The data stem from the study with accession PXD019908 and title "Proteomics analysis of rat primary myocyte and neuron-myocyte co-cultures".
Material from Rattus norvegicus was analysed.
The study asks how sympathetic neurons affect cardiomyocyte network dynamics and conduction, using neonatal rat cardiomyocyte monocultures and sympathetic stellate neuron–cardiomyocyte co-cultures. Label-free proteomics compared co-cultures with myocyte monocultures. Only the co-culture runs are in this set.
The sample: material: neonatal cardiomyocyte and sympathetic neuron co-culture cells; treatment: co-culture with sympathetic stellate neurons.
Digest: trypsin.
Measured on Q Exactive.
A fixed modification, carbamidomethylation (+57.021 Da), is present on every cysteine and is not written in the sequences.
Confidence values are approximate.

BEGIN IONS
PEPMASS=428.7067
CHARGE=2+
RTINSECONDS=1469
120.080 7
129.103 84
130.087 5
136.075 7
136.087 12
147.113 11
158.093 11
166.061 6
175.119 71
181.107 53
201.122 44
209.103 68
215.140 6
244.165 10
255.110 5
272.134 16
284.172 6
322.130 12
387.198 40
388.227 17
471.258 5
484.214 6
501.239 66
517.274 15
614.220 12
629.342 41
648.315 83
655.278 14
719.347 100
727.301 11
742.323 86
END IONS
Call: HAMEVNR (confidence 99%)
Bonds covered: 5 of 6
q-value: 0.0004
Neutral mass: 855.399 Da
Ion assignments: 158.093 y1-NH3+, 175.119 y1+, 181.107 a2+, 209.103 b2+, 272.134 y2-NH3+, 322.130 b3-H2O+, 388.227 y3+, 517.274 y4+, 648.315 y5+, 719.347 y6+